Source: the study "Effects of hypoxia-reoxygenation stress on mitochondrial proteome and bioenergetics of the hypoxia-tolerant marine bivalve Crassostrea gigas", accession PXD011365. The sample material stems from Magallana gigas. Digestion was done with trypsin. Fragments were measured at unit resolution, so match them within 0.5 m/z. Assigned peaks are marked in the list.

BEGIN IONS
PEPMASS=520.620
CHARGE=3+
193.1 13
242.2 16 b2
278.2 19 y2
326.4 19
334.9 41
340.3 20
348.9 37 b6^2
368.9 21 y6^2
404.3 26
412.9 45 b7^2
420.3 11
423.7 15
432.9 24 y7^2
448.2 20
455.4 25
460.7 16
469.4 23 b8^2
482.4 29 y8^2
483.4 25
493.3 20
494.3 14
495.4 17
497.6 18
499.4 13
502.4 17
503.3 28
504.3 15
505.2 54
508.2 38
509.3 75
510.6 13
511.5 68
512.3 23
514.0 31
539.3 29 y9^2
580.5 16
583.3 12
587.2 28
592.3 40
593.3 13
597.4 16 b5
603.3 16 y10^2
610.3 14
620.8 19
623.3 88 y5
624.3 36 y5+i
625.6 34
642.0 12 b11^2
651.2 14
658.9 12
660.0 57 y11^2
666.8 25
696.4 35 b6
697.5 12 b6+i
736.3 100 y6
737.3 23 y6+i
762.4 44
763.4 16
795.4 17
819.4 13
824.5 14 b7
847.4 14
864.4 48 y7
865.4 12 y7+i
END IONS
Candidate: LKIQNVQLTDEMK
Confidence: high
PTMs: none | Elemental formula: C67H118N18O22S | Explained intensity: 41% | Bond coverage: 8 of 12 | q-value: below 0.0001 | Residues the ladder does not order: L1-K2, T9-E11, M12-K13